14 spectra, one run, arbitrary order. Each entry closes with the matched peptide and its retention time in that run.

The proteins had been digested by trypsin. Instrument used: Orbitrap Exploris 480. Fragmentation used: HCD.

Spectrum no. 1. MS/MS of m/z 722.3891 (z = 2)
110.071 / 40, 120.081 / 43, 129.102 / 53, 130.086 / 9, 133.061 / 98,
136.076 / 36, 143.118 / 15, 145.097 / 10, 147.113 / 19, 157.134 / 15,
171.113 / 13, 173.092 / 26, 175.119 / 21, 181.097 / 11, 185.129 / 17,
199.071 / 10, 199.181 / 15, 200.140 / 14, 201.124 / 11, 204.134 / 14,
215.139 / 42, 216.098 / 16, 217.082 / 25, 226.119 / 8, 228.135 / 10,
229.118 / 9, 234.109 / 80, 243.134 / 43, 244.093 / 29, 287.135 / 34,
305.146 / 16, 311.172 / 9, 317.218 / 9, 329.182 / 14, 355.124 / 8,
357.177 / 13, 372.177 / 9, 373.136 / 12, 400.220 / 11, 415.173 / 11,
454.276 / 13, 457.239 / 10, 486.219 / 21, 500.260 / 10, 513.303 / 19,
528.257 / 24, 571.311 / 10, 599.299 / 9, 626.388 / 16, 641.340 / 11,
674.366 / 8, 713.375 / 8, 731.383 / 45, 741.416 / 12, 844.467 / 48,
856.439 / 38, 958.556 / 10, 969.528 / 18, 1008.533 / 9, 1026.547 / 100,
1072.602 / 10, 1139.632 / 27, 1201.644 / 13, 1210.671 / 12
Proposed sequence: KAEALLDDIGIATN [0.99]
Peak annotations:
- 133.061: y1+
- 234.109: y2+
- 305.146: y3+
- 200.140: b2+
- 329.182: b3+
- 400.220: b4+
- 513.303: b5+
- 626.388: b6+
- 741.416: b7+
- 856.439: b8+
- 969.528: b9+
- 1026.547: b10+
- 1139.632: b11+
- 1210.671: b12+
- 216.098: y2-H2O+
- 217.082: y2-NH3+
- 287.135: y3-H2O+
- 457.239: y5-H2O+
- 571.311: y6-NH3+
- 311.172: b3-H2O+
- 1008.533: b10-H2O+
- 143.118: internal-IG-CO
- 145.097: internal-AT-CO
- 157.134: internal-AL-CO
- 171.113: internal-IG
- 173.092: internal-AT
- 185.129: internal-AL
- 201.124: internal-LD-CO
- 229.118: internal-LD
Eluted at 64.0 min

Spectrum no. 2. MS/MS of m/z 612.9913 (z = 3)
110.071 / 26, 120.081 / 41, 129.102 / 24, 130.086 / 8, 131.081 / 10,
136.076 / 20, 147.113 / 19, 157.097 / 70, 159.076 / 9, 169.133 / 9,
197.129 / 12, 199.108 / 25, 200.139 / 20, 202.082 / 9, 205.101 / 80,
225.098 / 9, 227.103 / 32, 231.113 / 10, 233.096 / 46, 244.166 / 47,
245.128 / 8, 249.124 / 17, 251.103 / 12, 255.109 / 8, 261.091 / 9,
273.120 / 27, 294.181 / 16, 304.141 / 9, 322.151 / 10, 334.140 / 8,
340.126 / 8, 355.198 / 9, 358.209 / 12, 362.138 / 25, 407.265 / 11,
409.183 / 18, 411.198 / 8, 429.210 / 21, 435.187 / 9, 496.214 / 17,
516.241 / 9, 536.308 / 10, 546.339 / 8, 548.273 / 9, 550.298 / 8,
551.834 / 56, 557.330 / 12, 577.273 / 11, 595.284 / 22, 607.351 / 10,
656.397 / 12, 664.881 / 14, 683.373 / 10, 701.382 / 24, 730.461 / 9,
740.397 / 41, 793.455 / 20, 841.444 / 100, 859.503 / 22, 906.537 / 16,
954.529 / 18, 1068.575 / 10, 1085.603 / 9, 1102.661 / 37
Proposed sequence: TMEFPEPVIHVAIEPK [0.99]
Peak annotations:
- 147.113: y1+
- 244.166: y2+
- 557.330: y5+
- 656.397: y6+
- 793.455: y7+
- 906.537: y8+
- 1102.661: y10+
- 551.834: y10++
- 664.881: y12++
- 233.096: b2+
- 362.138: b3+
- 129.102: y1-H2O+
- 130.086: y1-NH3+
- 355.198: y3-H2O+
- 607.351: y11-H2O++
- 205.101: a2+
- 334.140: a3+
- 536.308: internal-PEPVI
- 546.339: internal-PVIHV
- 110.071: immonium H
- 120.081: immonium F
Eluted at 65.4 min

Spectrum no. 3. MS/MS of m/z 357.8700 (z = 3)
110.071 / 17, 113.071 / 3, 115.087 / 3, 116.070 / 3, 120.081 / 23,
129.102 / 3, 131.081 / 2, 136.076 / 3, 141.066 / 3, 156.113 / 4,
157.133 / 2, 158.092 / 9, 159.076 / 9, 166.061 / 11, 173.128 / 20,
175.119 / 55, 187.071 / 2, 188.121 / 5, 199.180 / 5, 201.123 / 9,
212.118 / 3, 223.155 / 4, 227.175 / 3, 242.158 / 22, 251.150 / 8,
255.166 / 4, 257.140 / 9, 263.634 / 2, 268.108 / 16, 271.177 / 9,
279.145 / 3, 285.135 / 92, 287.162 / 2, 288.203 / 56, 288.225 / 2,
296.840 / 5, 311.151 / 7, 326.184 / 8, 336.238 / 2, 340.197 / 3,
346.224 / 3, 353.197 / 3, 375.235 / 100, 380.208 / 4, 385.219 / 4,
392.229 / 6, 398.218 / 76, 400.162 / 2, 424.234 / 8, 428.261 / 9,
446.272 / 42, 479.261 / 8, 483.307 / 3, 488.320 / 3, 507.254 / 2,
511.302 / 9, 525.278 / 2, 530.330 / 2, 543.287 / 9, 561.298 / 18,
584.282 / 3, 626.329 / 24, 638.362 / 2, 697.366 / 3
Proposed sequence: FHLLDASIR [0.99]
Peak annotations:
- 175.119: y1+
- 288.203: y2+
- 375.235: y3+
- 188.121: y3++
- 446.272: y4+
- 561.298: y5+
- 285.135: b2+
- 398.218: b3+
- 511.302: b4+
- 626.329: b5+
- 697.366: b6+
- 158.092: y1-NH3+
- 271.177: y2-NH3+
- 428.261: y4-H2O+
- 543.287: y5-H2O+
- 380.208: b3-H2O+
- 257.140: a2+
- 483.307: a4+
- 131.081: internal-AS-CO
- 141.066: internal-AS-H2O
- 159.076: internal-AS
- 173.128: internal-SI-CO
- 187.071: internal-DA
- 199.180: internal-LL-CO
- 201.123: internal-SI
- 223.155: internal-HL-CO
- 227.175: internal-LL
- 251.150: internal-HL
- 479.261: internal-HLLD
- 110.071: immonium H
- 120.081: immonium F
Eluted at 56.9 min

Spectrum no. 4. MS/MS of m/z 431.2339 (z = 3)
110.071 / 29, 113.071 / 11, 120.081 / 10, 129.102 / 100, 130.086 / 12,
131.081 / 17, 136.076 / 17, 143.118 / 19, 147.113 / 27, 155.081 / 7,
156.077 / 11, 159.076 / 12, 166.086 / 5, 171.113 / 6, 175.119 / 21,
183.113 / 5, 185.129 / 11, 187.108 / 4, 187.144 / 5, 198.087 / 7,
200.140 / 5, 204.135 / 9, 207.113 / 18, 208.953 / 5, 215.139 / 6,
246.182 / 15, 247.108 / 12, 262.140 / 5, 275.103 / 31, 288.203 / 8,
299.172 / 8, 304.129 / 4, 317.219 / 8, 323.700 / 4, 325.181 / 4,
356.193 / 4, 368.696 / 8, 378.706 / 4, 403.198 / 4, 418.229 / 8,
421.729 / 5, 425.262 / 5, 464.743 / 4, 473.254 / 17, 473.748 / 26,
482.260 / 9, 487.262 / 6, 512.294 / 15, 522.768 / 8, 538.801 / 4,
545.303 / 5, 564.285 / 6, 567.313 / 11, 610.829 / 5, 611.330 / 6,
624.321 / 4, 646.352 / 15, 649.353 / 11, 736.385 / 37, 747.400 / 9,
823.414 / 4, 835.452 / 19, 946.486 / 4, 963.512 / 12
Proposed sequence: ASGIQVSHSHIR [0.99]
Peak annotations:
- 175.119: y1+
- 288.203: y2+
- 425.262: y3+
- 512.294: y4+
- 649.353: y5+
- 325.181: y5++
- 736.385: y6+
- 368.696: y6++
- 835.452: y7+
- 418.229: y7++
- 963.512: y8+
- 482.260: y8++
- 538.801: y9++
- 567.313: y10++
- 610.829: y11++
- 159.076: b2+
- 946.486: y8-NH3+
- 473.254: y8-H2O++
- 473.748: y8-NH3++
- 198.087: b3-H2O+
- 131.081: a2+
- 646.352: prec++
- 299.172: internal-GIQ
- 110.071: immonium H
- 611.330: y11++ isotope
Eluted at 40.6 min

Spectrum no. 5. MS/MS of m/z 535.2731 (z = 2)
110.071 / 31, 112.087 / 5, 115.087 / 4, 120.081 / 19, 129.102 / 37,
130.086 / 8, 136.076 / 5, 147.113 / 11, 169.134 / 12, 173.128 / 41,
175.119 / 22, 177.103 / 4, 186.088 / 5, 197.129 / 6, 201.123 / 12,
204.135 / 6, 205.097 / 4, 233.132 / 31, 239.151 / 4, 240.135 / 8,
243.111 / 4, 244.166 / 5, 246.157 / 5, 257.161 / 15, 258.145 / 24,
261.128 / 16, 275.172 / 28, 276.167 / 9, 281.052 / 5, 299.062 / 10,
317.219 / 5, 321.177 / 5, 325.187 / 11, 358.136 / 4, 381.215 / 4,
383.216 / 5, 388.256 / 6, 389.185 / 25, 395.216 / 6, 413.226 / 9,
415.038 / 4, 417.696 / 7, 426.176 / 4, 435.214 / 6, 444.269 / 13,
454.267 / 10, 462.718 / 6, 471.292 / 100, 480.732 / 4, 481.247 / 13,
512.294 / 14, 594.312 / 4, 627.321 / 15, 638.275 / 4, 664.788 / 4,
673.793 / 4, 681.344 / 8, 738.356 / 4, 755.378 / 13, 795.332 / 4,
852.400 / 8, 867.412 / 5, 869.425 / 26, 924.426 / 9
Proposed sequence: SLNQDVHTR [0.99]
Peak annotations:
- 175.119: y1+
- 276.167: y2+
- 413.226: y3+
- 512.294: y4+
- 627.321: y5+
- 755.378: y6+
- 869.425: y7+
- 435.214: y7++
- 201.123: b2+
- 395.216: y3-H2O+
- 738.356: y6-NH3+
- 852.400: y7-NH3+
- 173.128: a2+
- 358.136: internal-NQD
- 110.071: immonium H
- 112.087: immonium R-NH3
Eluted at 32.5 min

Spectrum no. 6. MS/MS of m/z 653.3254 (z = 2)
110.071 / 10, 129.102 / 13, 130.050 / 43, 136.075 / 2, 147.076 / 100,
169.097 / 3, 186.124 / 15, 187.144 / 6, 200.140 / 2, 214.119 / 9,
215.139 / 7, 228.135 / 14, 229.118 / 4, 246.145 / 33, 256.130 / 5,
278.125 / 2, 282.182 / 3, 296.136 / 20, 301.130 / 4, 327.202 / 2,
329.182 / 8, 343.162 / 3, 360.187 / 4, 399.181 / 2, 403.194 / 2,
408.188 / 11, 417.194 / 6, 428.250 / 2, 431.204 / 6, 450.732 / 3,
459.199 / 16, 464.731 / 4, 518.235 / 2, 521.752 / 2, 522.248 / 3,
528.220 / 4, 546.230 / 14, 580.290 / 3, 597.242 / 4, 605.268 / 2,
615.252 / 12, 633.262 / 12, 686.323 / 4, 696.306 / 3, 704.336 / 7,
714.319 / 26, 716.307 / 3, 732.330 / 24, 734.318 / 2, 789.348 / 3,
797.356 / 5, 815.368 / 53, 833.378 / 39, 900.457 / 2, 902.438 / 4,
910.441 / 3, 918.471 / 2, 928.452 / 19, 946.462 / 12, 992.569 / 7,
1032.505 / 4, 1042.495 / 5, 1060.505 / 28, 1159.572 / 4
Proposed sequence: TGHYSSVTINVQ [0.99]
Peak annotations:
- 147.076: y1+
- 246.145: y2+
- 360.187: y3+
- 296.136: b3+
- 459.199: b4+
- 546.230: b5+
- 633.262: b6+
- 732.330: b7+
- 833.378: b8+
- 417.194: b8++
- 946.462: b9+
- 1060.505: b10+
- 1159.572: b11+
- 580.290: b11++
- 130.050: y1-NH3+
- 228.135: y2-H2O+
- 229.118: y2-NH3+
- 343.162: y3-NH3+
- 278.125: b3-H2O+
- 528.220: b5-H2O+
- 615.252: b6-H2O+
- 714.319: b7-H2O+
- 815.368: b8-H2O+
- 408.188: b8-H2O++
- 928.452: b9-H2O+
- 464.731: b9-H2O++
- 1042.495: b10-H2O+
- 521.752: b10-H2O++
- 522.248: b10-NH3++
- 431.204: a4+
- 518.235: a5+
- 605.268: a6+
- 704.336: a7+
- 918.471: a9+
- 1032.505: a10+
- 186.124: internal-NV-CO
- 187.144: internal-TI-CO
- 214.119: internal-NV
- 215.139: internal-TI
- 301.130: internal-HY
- 327.202: internal-INV
- 329.182: internal-TIN
- 428.250: internal-VTIN
- 110.071: immonium H
- 136.075: immonium Y
Eluted at 50.0 min

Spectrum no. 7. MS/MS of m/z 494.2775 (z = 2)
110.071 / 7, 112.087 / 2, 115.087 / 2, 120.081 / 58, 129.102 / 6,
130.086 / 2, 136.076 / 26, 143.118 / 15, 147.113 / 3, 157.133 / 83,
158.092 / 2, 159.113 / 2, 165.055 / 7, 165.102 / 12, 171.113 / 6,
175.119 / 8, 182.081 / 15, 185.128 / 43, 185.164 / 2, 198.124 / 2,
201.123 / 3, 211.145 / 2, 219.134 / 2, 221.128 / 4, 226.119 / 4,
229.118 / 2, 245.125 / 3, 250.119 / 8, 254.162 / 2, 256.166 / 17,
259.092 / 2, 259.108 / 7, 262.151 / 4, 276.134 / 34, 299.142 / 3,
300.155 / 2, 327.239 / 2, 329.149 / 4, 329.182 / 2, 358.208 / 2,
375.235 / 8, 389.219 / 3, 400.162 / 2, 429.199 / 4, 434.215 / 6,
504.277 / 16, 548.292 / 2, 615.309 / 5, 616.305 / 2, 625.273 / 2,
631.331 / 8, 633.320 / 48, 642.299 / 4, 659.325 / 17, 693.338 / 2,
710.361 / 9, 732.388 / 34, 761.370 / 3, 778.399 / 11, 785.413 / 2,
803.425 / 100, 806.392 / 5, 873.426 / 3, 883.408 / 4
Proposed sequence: AIAVEELSR [0.99]
Peak annotations:
- 175.119: y1+
- 262.151: y2+
- 375.235: y3+
- 504.277: y4+
- 633.320: y5+
- 732.388: y6+
- 803.425: y7+
- 185.128: b2+
- 256.166: b3+
- 158.092: y1-NH3+
- 245.125: y2-NH3+
- 358.208: y3-NH3+
- 615.309: y5-H2O+
- 785.413: y7-H2O+
- 157.133: a2+
- 143.118: internal-AV-CO
- 171.113: internal-AV
- 201.123: internal-LS
- 229.118: internal-VE
- 259.092: internal-EE
- 300.155: internal-AVE
- 429.199: internal-AVEE
- 112.087: immonium R-NH3
Eluted at 51.1 min

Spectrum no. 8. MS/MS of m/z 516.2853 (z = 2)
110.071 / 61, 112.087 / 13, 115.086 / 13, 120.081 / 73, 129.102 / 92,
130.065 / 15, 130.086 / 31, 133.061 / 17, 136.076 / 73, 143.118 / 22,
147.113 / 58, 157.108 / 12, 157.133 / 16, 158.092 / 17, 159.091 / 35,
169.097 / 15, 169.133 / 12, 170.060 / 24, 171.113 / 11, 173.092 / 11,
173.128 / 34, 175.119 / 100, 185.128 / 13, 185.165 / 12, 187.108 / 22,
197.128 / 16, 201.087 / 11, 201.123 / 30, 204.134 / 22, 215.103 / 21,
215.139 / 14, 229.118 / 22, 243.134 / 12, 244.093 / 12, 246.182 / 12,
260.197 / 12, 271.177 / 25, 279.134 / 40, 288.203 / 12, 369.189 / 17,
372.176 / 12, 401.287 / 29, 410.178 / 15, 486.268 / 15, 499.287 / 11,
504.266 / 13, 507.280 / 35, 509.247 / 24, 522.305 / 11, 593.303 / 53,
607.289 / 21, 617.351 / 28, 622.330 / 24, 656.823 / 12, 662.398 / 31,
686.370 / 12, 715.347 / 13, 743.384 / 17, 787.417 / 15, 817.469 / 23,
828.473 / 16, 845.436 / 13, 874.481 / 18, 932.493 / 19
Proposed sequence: VDSIIEEVK [0.99]
Peak annotations:
- 147.113: y1+
- 246.182: y2+
- 504.266: y4+
- 617.351: y5+
- 817.469: y7+
- 932.493: y8+
- 215.103: b2+
- 129.102: y1-H2O+
- 130.086: y1-NH3+
- 187.108: a2+
- 507.280: prec-H2O++
Eluted at 54.0 min

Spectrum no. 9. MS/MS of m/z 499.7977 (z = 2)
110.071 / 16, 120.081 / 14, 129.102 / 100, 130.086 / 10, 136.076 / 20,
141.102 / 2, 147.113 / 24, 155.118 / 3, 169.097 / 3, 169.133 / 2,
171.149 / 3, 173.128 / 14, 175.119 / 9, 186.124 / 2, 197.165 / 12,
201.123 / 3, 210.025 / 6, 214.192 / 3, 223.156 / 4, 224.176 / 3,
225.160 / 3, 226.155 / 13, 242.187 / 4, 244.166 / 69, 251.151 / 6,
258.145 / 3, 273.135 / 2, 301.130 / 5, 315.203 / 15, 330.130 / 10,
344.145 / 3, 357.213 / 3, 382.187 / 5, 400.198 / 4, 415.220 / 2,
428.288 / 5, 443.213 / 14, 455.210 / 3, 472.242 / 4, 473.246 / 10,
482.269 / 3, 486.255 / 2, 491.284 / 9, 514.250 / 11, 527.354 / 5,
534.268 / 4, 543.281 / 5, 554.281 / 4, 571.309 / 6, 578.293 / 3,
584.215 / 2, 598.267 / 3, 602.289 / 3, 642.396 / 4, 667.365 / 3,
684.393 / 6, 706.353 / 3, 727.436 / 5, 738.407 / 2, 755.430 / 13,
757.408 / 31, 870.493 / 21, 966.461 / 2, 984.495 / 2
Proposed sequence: KIDDVLAPK [0.99]
Peak annotations:
- 147.113: y1+
- 244.166: y2+
- 315.203: y3+
- 428.288: y4+
- 527.354: y5+
- 757.408: y7+
- 870.493: y8+
- 242.187: b2+
- 357.213: b3+
- 472.242: b4+
- 571.309: b5+
- 684.393: b6+
- 755.430: b7+
- 129.102: y1-H2O+
- 130.086: y1-NH3+
- 226.155: y2-H2O+
- 224.176: b2-H2O+
- 225.160: b2-NH3+
- 455.210: b4-NH3+
- 554.281: b5-NH3+
- 667.365: b6-NH3+
- 738.407: b7-NH3+
- 214.192: a2+
- 727.436: a7+
- 491.284: prec-NH3++
- 141.102: internal-AP-CO
- 169.097: internal-AP
- 330.130: internal-DDV
- 344.145: internal-IDD
- 443.213: internal-IDDV
Eluted at 46.0 min

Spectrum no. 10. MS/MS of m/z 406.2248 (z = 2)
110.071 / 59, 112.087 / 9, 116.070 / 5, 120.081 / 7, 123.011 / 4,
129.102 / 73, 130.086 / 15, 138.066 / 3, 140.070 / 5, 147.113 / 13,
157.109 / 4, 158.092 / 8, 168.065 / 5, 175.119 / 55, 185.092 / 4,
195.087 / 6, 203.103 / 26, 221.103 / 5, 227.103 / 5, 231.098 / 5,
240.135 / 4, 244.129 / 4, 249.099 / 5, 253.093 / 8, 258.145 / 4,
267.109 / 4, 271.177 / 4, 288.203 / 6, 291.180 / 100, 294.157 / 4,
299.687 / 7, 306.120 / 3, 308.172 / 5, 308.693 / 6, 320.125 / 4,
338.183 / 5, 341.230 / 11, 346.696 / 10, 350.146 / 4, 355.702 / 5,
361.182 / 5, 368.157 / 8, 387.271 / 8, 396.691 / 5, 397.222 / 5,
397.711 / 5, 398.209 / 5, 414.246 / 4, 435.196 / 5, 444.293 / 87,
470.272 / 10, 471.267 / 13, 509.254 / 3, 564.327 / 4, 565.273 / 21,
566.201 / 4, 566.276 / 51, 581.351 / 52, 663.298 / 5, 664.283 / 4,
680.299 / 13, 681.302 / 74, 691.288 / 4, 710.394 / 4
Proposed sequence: TEHGVIR [0.99]
Peak annotations:
- 175.119: y1+
- 288.203: y2+
- 387.271: y3+
- 444.293: y4+
- 581.351: y5+
- 291.180: y5++
- 710.394: y6+
- 355.702: y6++
- 231.098: b2+
- 368.157: b3+
- 157.109: y1-H2O+
- 158.092: y1-NH3+
- 271.177: y2-NH3+
- 564.327: y5-NH3+
- 346.696: y6-H2O++
- 350.146: b3-H2O+
- 203.103: a2+
- 397.222: prec-H2O++
- 397.711: prec-NH3++
- 195.087: internal-HG
- 249.099: internal-EH-H2O
- 267.109: internal-EH
- 294.157: internal-HGV
- 110.071: immonium H
- 112.087: immonium R-NH3
Eluted at 29.7 min

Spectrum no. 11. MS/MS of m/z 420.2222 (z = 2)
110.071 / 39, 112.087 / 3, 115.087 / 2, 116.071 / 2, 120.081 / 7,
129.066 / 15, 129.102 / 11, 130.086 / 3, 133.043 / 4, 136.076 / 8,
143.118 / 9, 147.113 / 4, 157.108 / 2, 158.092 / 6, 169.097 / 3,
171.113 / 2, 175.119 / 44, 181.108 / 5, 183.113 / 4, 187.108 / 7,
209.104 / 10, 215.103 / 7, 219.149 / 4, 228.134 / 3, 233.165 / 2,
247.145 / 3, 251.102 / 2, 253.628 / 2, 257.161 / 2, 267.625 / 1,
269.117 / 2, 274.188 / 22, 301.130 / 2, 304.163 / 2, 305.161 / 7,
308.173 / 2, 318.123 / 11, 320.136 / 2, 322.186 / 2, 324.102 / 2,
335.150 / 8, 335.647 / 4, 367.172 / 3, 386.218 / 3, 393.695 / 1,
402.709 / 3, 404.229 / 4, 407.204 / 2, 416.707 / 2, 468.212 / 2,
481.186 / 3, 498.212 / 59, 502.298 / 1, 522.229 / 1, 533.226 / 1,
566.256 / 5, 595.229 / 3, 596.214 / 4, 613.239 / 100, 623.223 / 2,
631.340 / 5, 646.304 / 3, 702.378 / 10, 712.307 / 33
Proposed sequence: HAEIDVR [0.98]
Peak annotations:
- 175.119: y1+
- 274.188: y2+
- 502.298: y4+
- 631.340: y5+
- 702.378: y6+
- 209.104: b2+
- 566.256: b5+
- 157.108: y1-H2O+
- 158.092: y1-NH3+
- 257.161: y2-NH3+
- 320.136: b3-H2O+
- 181.108: a2+
- 110.071: immonium H
- 112.087: immonium R-NH3
Eluted at 35.2 min

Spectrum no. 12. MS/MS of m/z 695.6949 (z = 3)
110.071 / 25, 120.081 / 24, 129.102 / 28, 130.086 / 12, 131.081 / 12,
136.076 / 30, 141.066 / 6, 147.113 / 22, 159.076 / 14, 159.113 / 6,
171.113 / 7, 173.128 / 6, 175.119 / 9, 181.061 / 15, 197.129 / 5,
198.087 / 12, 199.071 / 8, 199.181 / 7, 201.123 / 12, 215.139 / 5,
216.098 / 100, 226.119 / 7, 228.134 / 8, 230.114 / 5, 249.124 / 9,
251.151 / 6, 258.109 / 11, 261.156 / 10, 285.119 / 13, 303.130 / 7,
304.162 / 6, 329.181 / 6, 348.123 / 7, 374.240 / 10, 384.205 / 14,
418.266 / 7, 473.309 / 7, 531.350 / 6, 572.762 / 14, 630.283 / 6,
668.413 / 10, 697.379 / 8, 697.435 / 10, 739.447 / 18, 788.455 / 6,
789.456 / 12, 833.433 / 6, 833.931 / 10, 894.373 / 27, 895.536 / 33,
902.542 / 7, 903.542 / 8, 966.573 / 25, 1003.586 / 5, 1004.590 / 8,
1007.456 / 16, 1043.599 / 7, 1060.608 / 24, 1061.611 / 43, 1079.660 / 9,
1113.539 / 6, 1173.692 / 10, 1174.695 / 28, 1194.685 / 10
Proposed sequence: ASGSVQETMDLAGVAHLSAIK [0.99]
Peak annotations:
- 147.113: y1+
- 418.266: y4+
- 531.350: y5+
- 668.413: y6+
- 739.447: y7+
- 895.536: y9+
- 966.573: y10+
- 1079.660: y11+
- 1194.685: y12+
- 159.076: b2+
- 216.098: b3+
- 303.130: b4+
- 129.102: y1-H2O+
- 130.086: y1-NH3+
- 201.123: y4-NH3++
- 833.433: y16-H2O++
- 833.931: y16-NH3++
- 141.066: b2-H2O+
- 198.087: b3-H2O+
- 285.119: b4-H2O+
- 131.081: a2+
- 171.113: internal-VA
- 228.134: internal-VQ
- 230.114: internal-QE-CO
- 251.151: internal-HL
- 258.109: internal-QE
- 348.123: internal-TMD
- 110.071: immonium H
Eluted at 62.9 min

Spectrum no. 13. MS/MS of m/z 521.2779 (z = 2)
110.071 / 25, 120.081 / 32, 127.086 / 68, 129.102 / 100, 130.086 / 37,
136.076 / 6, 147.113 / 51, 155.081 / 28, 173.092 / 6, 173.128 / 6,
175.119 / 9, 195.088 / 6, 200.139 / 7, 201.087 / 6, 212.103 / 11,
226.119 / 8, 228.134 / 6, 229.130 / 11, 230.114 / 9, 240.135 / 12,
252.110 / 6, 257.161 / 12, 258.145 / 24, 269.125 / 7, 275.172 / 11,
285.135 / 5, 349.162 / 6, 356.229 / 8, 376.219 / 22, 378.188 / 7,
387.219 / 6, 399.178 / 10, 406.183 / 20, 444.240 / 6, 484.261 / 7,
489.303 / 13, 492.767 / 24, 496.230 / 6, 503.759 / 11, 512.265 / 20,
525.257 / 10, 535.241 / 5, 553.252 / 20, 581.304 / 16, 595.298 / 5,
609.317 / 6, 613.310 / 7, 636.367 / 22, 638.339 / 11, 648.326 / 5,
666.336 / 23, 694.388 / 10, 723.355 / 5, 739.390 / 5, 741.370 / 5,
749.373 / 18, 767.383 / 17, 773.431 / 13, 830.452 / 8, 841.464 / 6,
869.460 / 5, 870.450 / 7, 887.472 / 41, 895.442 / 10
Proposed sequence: GPGGHFLTQK [0.99]
Peak annotations:
- 147.113: y1+
- 275.172: y2+
- 376.219: y3+
- 489.303: y4+
- 636.367: y5+
- 773.431: y6+
- 387.219: y6++
- 830.452: y7+
- 887.472: y8+
- 444.240: y8++
- 492.767: y9++
- 155.081: b2+
- 212.103: b3+
- 269.125: b4+
- 406.183: b5+
- 553.252: b6+
- 666.336: b7+
- 767.383: b8+
- 895.442: b9+
- 129.102: y1-H2O+
- 130.086: y1-NH3+
- 257.161: y2-H2O+
- 258.145: y2-NH3+
- 869.460: y8-H2O+
- 870.450: y8-NH3+
- 535.241: b6-H2O+
- 648.326: b7-H2O+
- 749.373: b8-H2O+
- 127.086: a2+
- 378.188: a5+
- 525.257: a6+
- 638.339: a7+
- 739.390: a8+
- 195.088: internal-GH
- 230.114: internal-TQ
- 252.110: internal-GGH
- 285.135: internal-HF
- 349.162: internal-PGGH
- 399.178: internal-GGHF
- 496.230: internal-PGGHF
- 609.317: internal-PGGHFL
- 110.071: immonium H
- 120.081: immonium F
Eluted at 44.7 min

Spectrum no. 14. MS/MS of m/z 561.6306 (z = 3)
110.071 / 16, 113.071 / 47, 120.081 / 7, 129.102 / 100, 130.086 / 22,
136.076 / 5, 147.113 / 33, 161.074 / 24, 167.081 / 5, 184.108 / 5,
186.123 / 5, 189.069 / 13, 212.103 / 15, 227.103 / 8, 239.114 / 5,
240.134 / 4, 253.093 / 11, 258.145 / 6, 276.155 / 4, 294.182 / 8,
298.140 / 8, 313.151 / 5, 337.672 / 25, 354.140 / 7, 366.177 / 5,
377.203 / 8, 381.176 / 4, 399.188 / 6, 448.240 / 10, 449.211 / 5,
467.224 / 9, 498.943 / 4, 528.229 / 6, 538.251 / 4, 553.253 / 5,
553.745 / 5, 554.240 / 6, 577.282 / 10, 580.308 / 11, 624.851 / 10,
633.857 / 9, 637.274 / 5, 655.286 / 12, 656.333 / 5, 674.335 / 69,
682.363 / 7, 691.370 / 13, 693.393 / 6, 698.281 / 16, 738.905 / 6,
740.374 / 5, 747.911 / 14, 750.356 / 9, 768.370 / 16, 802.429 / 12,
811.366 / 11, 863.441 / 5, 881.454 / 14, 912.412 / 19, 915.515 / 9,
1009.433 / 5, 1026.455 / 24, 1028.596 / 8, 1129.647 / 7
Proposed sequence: GMIDHTLLKPEATEK [0.99]
Peak annotations:
- 147.113: y1+
- 276.155: y2+
- 377.203: y3+
- 448.240: y4+
- 577.282: y5+
- 674.335: y6+
- 337.672: y6++
- 802.429: y7+
- 915.515: y8+
- 1028.596: y9+
- 1129.647: y10+
- 633.857: y11++
- 691.370: y12++
- 747.911: y13++
- 498.943: y13+++
- 189.069: b2+
- 554.240: b5+
- 655.286: b6+
- 768.370: b7+
- 881.454: b8+
- 129.102: y1-H2O+
- 130.086: y1-NH3+
- 258.145: y2-H2O+
- 624.851: y11-H2O++
- 682.363: y12-H2O++
- 738.905: y13-H2O++
- 637.274: b6-H2O+
- 750.356: b7-H2O+
- 863.441: b8-H2O+
- 161.074: a2+
- 740.374: a7+
- 227.103: internal-PE
- 239.114: internal-HT
- 253.093: internal-DH
- 298.140: internal-PEA
- 354.140: internal-DHT
- 366.177: internal-IDH
- 399.188: internal-PEAT
- 467.224: internal-IDHT
- 528.229: internal-PEATE
- 110.071: immonium H
Eluted at 49.9 min